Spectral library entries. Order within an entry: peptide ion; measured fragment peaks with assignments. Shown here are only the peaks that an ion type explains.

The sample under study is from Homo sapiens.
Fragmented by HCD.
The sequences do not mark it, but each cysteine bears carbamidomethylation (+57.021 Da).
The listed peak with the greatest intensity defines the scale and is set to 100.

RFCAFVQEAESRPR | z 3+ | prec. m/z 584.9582
120.081 (I=19) <imm. F>
175.119 (I=31) <y1>
255.146 (I=19) <y2-17>
258.156 (I=68) <y4^2>
272.172 (I=38) <y2>
358.196 (I=65) <y6^2>
464.206 (I=12) <b3>
486.746 (I=11) <y8^2>
498.277 (I=19) <y4-17>
507.250 (I=12) <a4>
515.307 (I=12) <y4>
535.245 (I=71) <b4>
578.956 (I=12) <parent-18^3>
579.284 (I=97) <parent-17^3>
627.321 (I=16) <y5-17>
654.318 (I=24) <a5>
665.289 (I=18) <b5-17>
682.313 (I=100) <b5>
698.358 (I=26) <y6-17>
715.383 (I=21) <y6>
725.350 (I=15) <y12^2>
753.387 (I=24) <a6>
781.382 (I=47) <b6>
798.884 (I=30) <y13^2>
827.403 (I=19) <y7-17>
844.429 (I=18) <y7>
909.440 (I=22) <b7>
955.455 (I=23) <y8-17>
1010.486 (I=14) <a8>
1038.482 (I=17) <b8>
Confidence in the match: confident